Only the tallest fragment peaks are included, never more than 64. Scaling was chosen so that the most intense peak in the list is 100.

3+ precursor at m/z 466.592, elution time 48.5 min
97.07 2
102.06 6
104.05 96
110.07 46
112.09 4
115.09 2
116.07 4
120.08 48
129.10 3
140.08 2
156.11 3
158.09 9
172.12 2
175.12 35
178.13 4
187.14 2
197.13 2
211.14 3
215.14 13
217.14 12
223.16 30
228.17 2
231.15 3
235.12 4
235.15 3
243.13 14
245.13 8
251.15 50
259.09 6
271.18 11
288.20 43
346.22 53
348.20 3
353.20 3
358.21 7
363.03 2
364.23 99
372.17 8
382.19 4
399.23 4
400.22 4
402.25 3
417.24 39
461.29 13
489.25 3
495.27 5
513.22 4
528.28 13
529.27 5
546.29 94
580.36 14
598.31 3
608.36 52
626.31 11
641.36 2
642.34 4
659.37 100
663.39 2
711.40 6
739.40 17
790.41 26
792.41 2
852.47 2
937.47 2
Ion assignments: y1 +R (175.12), y2 +L (288.20), y3 +E (417.24), y4 +E (546.29), y5 +L (659.37), y6 +M (790.41), b2 +HI (251.15), b3 +I (364.23), b4 +P (461.29), b4²⁺ (231.15), b5 +F (608.36), b6 +M (739.40), b7 +L (852.47), y1-NH3 (158.09), y2-NH3 (271.18), y3-H2O (399.23), y3-NH3 (400.22), y4-H2O (528.28), y5-H2O (641.36), y5-NH3 (642.34), b3-H2O (346.22), a2 (223.16), a5 (580.36), a6 (711.40), internal IP (211.14), internal LE-CO (215.14), internal LE (243.13), internal PF (245.13), internal EE (259.09), internal IPF (358.21), internal LEE (372.17), internal IPFM (489.25), imm. E (102.06), imm. M (104.05), imm. H (110.07), imm. R-NH3 (112.09), imm. F (120.08)
Best candidate: HIIPFMLEELR
P(correct): 99%
PTMs: none
Elemental formula: C65H104N16O16S
Explained intensity: 91%
Cleavages seen: 9 of 10
Observed mass: 1396.754 Da
Order taken from the database: H1-I2

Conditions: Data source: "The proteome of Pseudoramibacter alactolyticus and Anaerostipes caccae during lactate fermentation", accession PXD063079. The study's record names Anaerostipes caccae and Pseudoramibacter alactolyticus. Conditions of this sample: material: cells; time: mid-exponential phase. Cleaved with trypsin. Mass spectrometer Q Exactive, fragmentation HCD.